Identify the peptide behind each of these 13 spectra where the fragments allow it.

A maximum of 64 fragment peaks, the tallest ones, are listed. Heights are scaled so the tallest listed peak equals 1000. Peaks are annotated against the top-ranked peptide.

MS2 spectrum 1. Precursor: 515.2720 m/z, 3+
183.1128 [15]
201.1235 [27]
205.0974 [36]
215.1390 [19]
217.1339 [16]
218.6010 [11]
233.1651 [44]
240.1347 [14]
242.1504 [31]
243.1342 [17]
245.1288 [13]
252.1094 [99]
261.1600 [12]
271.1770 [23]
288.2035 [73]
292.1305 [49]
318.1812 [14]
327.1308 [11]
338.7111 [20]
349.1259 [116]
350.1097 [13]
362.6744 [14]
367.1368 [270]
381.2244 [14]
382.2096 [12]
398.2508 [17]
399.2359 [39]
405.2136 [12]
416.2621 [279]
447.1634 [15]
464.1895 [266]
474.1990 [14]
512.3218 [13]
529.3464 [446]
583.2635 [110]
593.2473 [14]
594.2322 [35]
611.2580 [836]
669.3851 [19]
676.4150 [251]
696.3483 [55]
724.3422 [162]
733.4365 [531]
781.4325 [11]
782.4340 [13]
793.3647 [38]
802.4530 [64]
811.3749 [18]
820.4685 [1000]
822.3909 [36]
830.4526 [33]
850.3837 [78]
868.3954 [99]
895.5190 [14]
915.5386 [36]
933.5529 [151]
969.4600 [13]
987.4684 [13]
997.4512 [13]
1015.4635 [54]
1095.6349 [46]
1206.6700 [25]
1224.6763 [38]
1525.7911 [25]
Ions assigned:
mz,ion
288.2035,y2 +LR
416.2621,y3 +Q
529.3464,y4 +I
676.4150,y5 +F
338.7111,y5^2
733.4365,y6 +G
820.4685,y7 +S
933.5529,y8 +L
252.1094,b2 +HN
367.1368,b3 +D
464.1895,b4 +P
611.2580,b5 +F
724.3422,b6 +L
362.6744,b6^2
811.3749,b7 +S
868.3954,b8 +G
1015.4635,b9 +F
271.1770,y2-NH3
398.2508,y3-H2O
399.2359,y3-NH3
512.3218,y4-NH3
802.4530,y7-H2O
915.5386,y8-H2O
349.1259,b3-H2O
350.1097,b3-NH3
447.1634,b4-NH3
593.2473,b5-H2O
594.2322,b5-NH3
793.3647,b7-H2O
850.3837,b8-H2O
997.4512,b9-H2O
583.2635,a5
696.3483,a6
987.4684,a9
183.1128,internal-LS-H2O
201.1235,internal-LS
205.0974,internal-GF
217.1339,internal-PF-CO
233.1651,internal-FL-CO
242.1504,internal-IQ
245.1288,internal-PF
261.1600,internal-FL
292.1305,internal-SGF
318.1812,internal-GFI
327.1308,internal-NDP
405.2136,internal-FLSG
474.1990,internal-NDPF
Rank 1: HNDPFLSGFIQLR 99%
Calculated monoisotopic mass: 1542.7943 Da; Bond coverage: 10 of 12; Protein: ARF guanine-nucleotide exchange factor 2 (GEA2, P39993); Location: 68-80; Protein's organism: Saccharomyces cerevisiae

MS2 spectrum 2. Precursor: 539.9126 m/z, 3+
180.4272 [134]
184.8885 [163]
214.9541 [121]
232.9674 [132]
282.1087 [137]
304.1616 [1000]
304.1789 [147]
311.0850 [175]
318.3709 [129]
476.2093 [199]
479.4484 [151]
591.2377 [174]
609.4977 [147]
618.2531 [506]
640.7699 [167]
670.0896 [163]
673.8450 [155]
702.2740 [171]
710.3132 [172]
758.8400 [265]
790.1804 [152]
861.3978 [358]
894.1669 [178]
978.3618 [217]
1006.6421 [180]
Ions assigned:
mz,ion
304.1616,y2 +ER
476.2093,y4 +GD
591.2377,y5 +D
978.3618,y8 +EEE
618.2531,y10^2 +KE
710.3132,y12^2 +AI
758.8400,y13^2 +P
702.2740,y6-H2O
Rank 1: TPAIKEEEEDGDER 99%
Calculated monoisotopic mass: 1616.7166 Da; Bond coverage: 7 of 13; Protein: Glutamine sensor PIB2 (PIB2, P53191); Location: 10-23; Protein's organism: Saccharomyces cerevisiae

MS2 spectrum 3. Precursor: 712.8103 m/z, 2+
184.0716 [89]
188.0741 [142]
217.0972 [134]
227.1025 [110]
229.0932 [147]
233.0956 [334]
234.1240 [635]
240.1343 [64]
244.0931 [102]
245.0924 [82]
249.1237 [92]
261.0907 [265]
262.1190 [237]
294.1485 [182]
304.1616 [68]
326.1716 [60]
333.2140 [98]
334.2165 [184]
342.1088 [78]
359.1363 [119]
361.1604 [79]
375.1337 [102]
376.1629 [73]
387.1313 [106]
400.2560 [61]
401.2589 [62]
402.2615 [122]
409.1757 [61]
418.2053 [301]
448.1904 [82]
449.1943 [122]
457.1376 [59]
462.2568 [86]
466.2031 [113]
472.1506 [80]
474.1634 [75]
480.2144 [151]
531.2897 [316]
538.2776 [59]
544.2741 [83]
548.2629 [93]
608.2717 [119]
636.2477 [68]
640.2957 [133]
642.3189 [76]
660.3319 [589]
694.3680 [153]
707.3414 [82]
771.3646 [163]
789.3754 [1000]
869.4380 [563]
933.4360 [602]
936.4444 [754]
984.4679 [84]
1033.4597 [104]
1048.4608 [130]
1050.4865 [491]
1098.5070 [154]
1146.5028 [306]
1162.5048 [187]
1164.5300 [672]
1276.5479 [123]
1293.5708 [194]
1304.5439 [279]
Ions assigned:
mz,ion
304.1616,y2 +ER
418.2053,y3 +N
531.2897,y4 +I
660.3319,y5 +E
789.3754,y6 +E
936.4444,y7 +F
1050.4865,y8 +N
1164.5300,y9 +N
1293.5708,y10 +E
261.0907,b2 +ME
375.1337,b3 +N
636.2477,b5 +NF
642.3189,y5-H2O
771.3646,y6-H2O
1033.4597,y8-NH3
1276.5479,y10-NH3
472.1506,b4-NH3
233.0956,a2
229.0932,internal-NN
234.1240,internal-NF-CO
244.0931,internal-EN
262.1190,internal-NF
376.1629,internal-NNF
Rank 1: MENNFEEINER 99%
Calculated monoisotopic mass: 1423.6038 Da; Bond coverage: 9 of 10; Protein: ER-retained PMA1-suppressing protein 1 (EPS1, P40557); Location: 506-516; Protein's organism: Saccharomyces cerevisiae

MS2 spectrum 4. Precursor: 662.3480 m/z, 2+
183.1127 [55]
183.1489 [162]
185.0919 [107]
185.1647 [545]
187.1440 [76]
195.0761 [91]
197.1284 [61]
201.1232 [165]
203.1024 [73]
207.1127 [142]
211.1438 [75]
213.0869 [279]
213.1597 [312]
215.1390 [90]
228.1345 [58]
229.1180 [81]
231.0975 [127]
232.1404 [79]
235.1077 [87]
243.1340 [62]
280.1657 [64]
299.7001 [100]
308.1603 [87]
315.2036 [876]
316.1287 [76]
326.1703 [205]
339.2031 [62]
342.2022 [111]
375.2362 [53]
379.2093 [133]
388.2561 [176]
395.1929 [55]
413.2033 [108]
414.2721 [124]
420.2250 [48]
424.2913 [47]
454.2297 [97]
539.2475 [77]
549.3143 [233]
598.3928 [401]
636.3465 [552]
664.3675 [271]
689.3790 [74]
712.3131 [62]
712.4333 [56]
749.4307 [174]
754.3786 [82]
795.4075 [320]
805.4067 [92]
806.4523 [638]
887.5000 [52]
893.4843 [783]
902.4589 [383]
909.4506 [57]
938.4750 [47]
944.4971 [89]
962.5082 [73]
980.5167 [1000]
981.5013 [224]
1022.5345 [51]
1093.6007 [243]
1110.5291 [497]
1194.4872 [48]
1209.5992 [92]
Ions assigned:
mz,ion
232.1404,y2 +GR
379.2093,y3 +F
549.3143,y5 +GI
636.3465,y6 +S
749.4307,y7 +L
806.4523,y8 +G
893.4843,y9 +S
980.5167,y10 +S
1093.6007,y11 +L
231.0975,b2 +ET
962.5082,y10-H2O
213.0869,b2-H2O
326.1703,b3-H2O
413.2033,b4-H2O
203.1024,a2
Rank 1: ETLSSGLSGIFGR 99%
Calculated monoisotopic mass: 1322.6830 Da; Bond coverage: 9 of 12; Protein: Protein MUK1 (MUK1, Q02866); Location: 156-168; Protein's organism: Saccharomyces cerevisiae

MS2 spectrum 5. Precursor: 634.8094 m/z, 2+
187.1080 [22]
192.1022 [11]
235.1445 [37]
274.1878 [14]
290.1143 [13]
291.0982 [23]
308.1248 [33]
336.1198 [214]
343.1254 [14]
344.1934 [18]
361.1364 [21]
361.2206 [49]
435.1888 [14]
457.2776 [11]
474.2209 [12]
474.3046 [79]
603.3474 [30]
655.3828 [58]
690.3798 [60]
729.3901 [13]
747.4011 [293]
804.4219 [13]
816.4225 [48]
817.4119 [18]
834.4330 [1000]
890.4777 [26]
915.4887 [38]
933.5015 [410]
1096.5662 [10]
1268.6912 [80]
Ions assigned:
mz,ion
274.1878,y2 +VR
361.2206,y3 +S
474.3046,y4 +I
603.3474,y5 +E
690.3798,y6 +S
747.4011,y7 +G
834.4330,y8 +S
933.5015,y9 +V
1096.5662,y10 +Y
336.1198,b3 +DGY
435.1888,b4 +V
344.1934,y3-NH3
457.2776,y4-NH3
729.3901,y7-H2O
816.4225,y8-H2O
817.4119,y8-NH3
915.4887,y9-H2O
308.1248,a3
187.1080,internal-VS
361.1364,internal-SGSE
Rank 1: DGYVSGSEISVR 99%
Calculated monoisotopic mass: 1267.6044 Da; Bond coverage: 9 of 11; Protein: Nucleoporin NUP159 (NUP159, P40477); Location: 936-947; Protein's organism: Saccharomyces cerevisiae

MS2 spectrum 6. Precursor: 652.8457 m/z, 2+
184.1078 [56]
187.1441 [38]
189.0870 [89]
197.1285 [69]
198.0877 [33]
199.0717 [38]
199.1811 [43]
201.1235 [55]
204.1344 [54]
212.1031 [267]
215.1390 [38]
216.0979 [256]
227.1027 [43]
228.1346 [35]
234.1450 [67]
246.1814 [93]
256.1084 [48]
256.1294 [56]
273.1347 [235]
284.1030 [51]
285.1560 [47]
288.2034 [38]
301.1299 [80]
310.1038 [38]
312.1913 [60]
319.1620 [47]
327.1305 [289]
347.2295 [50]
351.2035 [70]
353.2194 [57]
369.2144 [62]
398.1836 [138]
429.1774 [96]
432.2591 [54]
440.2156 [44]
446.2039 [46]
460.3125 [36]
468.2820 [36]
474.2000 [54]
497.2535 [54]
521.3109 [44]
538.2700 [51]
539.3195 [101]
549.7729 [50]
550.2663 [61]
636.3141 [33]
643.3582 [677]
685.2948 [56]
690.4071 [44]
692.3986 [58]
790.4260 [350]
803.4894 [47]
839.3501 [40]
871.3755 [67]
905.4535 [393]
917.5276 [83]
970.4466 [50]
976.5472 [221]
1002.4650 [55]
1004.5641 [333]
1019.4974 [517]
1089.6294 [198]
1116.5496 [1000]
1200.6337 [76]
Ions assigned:
mz,ion
234.1450,y2 +SK
347.2295,y3 +L
460.3125,y4 +I
690.4071,y6 +TE
803.4894,y7 +L
917.5276,y8 +N
1004.5641,y9 +S
301.1299,b2 +NW
284.1030,b2-NH3
273.1347,a2
Rank 1: NWSNLTEILSK 90%
Calculated monoisotopic mass: 1303.6772 Da; Bond coverage: 7 of 10; Protein: Probable di- and tripeptidase DUG2 (DUG2, P38149); Location: 863-873; Protein's organism: Saccharomyces cerevisiae

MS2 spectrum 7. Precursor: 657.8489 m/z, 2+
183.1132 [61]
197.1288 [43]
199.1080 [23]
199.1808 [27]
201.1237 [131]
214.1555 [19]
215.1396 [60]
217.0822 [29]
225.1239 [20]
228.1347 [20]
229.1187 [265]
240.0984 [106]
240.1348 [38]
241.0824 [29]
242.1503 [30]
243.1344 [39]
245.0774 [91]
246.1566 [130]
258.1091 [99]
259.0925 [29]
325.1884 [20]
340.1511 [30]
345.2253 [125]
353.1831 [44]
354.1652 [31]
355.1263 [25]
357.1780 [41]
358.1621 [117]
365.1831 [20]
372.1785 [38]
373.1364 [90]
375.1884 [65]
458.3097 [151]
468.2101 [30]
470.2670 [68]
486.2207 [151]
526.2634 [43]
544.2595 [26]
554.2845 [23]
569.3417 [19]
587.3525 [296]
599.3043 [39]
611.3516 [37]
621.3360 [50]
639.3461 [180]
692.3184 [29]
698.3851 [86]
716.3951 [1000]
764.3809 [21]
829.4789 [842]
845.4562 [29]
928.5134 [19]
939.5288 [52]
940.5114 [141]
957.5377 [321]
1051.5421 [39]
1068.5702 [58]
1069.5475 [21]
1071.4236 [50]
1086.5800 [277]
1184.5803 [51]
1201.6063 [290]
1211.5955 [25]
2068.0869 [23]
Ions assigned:
mz,ion
587.3525,y5
957.5377,y9
1086.5800,y10 +E
1201.6063,y11 +D
229.1187,b2 +LD
358.1621,b3 +E
698.3851,y7-NH3
939.5288,y9-H2O
940.5114,y9-NH3
470.2670,y9-H2O^2
1068.5702,y10-H2O
1069.5475,y10-NH3
1184.5803,y11-NH3
340.1511,b3-H2O
201.1237,a2
240.0984,internal-EGA-H2O
242.1503,internal-GAL
258.1091,internal-EGA
354.1652,internal-ELE-H2O
372.1785,internal-ELE
Rank 1: LDELEGALQQAK 90%
Calculated monoisotopic mass: 1313.6827 Da; Bond coverage: 4 of 11

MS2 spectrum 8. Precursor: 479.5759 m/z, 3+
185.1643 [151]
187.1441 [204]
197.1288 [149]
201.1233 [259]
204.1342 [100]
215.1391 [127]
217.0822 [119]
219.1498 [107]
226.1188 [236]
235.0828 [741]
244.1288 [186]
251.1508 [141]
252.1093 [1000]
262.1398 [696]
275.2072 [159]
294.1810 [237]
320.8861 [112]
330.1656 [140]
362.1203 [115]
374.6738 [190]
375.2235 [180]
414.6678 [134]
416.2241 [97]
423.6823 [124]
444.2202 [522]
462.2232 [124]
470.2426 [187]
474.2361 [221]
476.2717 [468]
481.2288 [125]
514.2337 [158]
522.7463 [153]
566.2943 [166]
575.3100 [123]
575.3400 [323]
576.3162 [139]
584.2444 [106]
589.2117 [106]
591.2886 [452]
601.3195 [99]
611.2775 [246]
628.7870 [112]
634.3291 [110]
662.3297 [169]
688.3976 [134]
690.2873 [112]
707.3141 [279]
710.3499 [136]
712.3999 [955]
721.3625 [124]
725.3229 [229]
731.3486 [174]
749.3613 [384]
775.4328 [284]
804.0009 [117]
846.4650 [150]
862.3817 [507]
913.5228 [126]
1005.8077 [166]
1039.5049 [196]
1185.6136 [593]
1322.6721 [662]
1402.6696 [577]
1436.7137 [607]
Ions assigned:
mz,ion
262.1398,y2 +DK
375.2235,y3 +I
476.2717,y4 +T
575.3400,y5 +V
712.3999,y6 +H
1185.6136,y11
1322.6721,y12 +H
252.1093,b2 +NH
725.3229,b7
862.3817,b8 +H
481.2288,b9^2 +V
244.1288,y2-H2O
235.0828,b2-NH3
707.3141,b7-H2O
522.7463,b10-H2O^2
1436.7137,p
187.1441,internal-TI-CO
197.1288,internal-TI-H2O
201.1233,internal-SL
215.1391,internal-TI
217.0822,internal-SE
251.1508,internal-LH
330.1656,internal-ESL
Rank 1: NHGSESLHVTIDK 99%
Calculated monoisotopic mass: 1435.7056 Da; Bond coverage: 7 of 12; Protein: THO complex subunit 2 (THO2, P53552); Location: 560-572; Protein's organism: Saccharomyces cerevisiae

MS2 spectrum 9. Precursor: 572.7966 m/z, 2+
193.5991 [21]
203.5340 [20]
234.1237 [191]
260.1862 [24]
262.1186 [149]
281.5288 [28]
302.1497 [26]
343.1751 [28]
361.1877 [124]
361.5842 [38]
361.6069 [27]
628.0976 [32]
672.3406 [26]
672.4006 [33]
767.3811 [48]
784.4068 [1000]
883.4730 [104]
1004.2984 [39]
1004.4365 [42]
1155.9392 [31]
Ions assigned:
mz,ion
784.4068,y6
883.4730,y7 +V
262.1186,b2 +NF
361.1877,b3 +V
767.3811,y6-NH3
343.1751,b3-H2O
234.1237,a2
Rank 1: NFVPQQQQR 90%
Calculated monoisotopic mass: 1143.5785 Da; Bond coverage: 2 of 8; Protein: Endopolyphosphatase (PPN1, Q04119); Location: 250-258; Protein's organism: Saccharomyces cerevisiae

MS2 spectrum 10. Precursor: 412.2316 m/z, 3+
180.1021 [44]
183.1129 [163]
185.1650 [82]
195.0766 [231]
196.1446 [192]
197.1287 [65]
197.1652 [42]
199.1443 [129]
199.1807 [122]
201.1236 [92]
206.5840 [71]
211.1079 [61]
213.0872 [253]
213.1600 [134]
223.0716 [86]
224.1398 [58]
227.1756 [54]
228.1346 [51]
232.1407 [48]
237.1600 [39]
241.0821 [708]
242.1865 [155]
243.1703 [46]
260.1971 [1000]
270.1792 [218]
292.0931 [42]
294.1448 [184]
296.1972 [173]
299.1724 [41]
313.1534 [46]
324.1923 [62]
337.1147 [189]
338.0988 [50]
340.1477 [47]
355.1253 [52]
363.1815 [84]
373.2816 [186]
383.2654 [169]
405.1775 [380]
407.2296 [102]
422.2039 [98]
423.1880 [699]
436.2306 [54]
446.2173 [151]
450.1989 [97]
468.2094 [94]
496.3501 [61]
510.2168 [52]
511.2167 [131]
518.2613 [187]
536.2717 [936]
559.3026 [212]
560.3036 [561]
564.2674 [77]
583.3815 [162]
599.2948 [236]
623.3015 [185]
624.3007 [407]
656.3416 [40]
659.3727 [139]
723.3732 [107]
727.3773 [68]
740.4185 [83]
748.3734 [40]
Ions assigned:
mz,ion
260.1971,y2 +LK
740.4185,y6
211.1079,b2 +[Gln->pyro-Glu]-QV
624.3007,b6
242.1865,y2-H2O
243.1703,y2-NH3
536.2717,b10-NH3^2
183.1129,a2
Rank 1: [Gln->pyro-Glu]-QVVNAETLHLK 40%

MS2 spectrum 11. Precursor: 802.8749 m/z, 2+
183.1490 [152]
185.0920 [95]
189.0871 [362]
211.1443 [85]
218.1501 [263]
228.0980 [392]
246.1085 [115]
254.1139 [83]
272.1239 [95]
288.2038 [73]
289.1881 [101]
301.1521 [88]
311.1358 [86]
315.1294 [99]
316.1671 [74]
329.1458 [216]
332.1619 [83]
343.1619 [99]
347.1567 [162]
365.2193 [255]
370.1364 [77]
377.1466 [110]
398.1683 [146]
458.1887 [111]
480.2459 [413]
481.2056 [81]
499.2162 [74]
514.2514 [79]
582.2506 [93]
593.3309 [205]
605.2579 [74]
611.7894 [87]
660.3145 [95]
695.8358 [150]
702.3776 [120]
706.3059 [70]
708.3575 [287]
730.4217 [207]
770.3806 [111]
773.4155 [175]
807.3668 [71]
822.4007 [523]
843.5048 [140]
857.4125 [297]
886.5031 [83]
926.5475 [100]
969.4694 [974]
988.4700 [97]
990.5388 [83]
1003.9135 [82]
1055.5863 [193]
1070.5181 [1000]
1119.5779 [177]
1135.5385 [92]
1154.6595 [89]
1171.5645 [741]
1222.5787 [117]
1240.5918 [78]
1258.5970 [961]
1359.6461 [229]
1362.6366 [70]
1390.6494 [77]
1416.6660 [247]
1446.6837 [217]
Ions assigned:
mz,ion
218.1501,y2 +AK
365.2193,y3 +F
480.2459,y4 +D
593.3309,y5 +I
708.3575,y6 +D
822.4007,y7 +N
969.4694,y8 +F
1070.5181,y9 +T
1171.5645,y10 +T
1258.5970,y11 +S
1359.6461,y12 +T
1416.6660,y13 +G
189.0871,b2 +TS
246.1085,b3 +G
347.1567,b4 +T
1240.5918,y11-H2O
228.0980,b3-H2O
329.1458,b4-H2O
343.1619,internal-NDI
377.1466,internal-FND
458.1887,internal-NDID
Rank 1: TSGTSTTFNDIDFAK 99%
Calculated monoisotopic mass: 1603.7366 Da; Bond coverage: 12 of 14; Protein: DNA mismatch repair protein MSH3 (MSH3, P25336); Location: 78-92; Protein's organism: Saccharomyces cerevisiae

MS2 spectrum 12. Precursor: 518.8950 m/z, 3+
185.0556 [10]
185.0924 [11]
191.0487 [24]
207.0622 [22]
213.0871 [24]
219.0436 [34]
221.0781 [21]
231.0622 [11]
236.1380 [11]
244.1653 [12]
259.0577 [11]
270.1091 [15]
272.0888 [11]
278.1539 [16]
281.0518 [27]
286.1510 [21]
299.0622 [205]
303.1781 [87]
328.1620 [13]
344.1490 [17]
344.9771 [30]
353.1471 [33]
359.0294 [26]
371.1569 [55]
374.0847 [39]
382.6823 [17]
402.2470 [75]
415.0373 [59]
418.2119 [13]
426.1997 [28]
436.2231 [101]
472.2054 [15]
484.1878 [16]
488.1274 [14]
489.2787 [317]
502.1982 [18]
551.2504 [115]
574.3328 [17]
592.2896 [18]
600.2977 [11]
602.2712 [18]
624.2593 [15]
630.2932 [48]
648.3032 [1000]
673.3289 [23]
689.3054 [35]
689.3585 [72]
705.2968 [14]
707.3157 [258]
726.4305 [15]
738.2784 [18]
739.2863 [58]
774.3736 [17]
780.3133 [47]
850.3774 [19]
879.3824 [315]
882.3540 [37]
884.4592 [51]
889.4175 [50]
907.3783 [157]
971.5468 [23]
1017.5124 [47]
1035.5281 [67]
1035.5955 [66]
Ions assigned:
mz,ion
648.3032,y6
907.3783,b9
630.2932,y6-H2O
879.3824,a9
Rank 1: MSSAQSSIDSDGDVR 60%

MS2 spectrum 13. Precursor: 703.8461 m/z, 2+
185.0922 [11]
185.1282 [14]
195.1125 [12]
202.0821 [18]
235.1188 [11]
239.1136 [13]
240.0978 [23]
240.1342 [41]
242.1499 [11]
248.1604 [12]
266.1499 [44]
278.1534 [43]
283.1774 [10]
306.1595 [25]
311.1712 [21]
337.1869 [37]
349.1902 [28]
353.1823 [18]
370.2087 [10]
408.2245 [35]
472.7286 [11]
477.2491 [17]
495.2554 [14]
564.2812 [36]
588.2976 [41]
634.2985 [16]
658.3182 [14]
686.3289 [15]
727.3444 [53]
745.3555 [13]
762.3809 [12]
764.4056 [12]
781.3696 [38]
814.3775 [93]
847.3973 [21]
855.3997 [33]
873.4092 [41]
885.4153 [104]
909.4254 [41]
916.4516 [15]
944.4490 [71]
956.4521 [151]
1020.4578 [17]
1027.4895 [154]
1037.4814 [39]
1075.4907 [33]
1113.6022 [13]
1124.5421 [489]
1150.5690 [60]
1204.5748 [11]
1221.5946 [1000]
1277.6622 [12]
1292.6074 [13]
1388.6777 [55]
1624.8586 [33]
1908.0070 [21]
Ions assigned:
mz,ion
306.1595,y2 +MR
634.2985,y5 +QAE
781.3696,y6 +F
909.4254,y7 +Q
1037.4814,y8 +Q
1150.5690,y9 +L
370.2087,b3 +QQL
1020.4578,y8-NH3
239.1136,b2-H2O
240.0978,b2-NH3
353.1823,b3-NH3
Rank 1: QQLQQFQAEMR 90%
Calculated monoisotopic mass: 1405.6772 Da; Bond coverage: 6 of 10; Protein: Kinetochore protein SPC25 (SPC25, P40014); Location: 34-44; Protein's organism: Saccharomyces cerevisiae

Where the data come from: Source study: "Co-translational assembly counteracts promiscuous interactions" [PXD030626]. Sample from Saccharomyces cerevisiae. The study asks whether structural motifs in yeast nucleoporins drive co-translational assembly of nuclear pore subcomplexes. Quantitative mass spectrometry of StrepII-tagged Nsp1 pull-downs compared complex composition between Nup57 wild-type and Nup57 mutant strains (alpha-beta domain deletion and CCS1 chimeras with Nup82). The enzyme used for digestion was trypsin. Instrument = Orbitrap Fusion Lumos. Charge deconvolution was applied to those fragments whose charge was readable.